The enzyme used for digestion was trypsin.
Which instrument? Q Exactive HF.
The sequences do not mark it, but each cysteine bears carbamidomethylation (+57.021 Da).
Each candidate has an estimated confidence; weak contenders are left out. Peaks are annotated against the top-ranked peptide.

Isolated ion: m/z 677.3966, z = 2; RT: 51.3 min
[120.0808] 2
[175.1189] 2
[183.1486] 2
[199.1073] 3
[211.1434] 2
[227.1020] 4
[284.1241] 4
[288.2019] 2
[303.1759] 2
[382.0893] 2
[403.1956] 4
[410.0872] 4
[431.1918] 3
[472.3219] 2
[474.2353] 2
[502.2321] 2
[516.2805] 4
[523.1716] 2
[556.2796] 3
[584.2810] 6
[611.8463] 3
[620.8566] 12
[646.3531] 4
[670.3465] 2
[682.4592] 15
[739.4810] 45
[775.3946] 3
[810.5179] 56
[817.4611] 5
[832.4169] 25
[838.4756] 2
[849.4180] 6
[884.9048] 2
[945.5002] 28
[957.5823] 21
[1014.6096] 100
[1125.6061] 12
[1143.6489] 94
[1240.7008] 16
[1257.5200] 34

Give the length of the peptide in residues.
Residues: 13.

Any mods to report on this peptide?
No, none.

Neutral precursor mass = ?
From (m/z − 1.00728) × 2 we get 1352.779 Da.

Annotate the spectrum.
y10 at 1014.61; y11 at 1143.65; y8 at 810.52; y7 at 739.48; y9 at 957.58; y12 at 1240.70; y6 at 682.46; y12++ at 620.86; internal PEG at 284.12; internal PE at 227.10; internal PEGF at 431.19; y12-H2O++ at 611.85; internal PE-CO at 199.11; y1 at 175.12; y2 at 288.20; b2 at 211.14; a2 at 183.15; imm F at 120.08; internal PEGFA at 502.23; y4 at 472.32

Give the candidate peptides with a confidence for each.
LPEGFAGPIALLR [99%]

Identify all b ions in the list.
b2.

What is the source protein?
ADP,ATP carrier protein (PPAR00522_LOCUS7774, A0A7S0UWW6, Polytomella parva), residues 201 to 213; the same sequence is also encoded elsewhere (other genes: 1).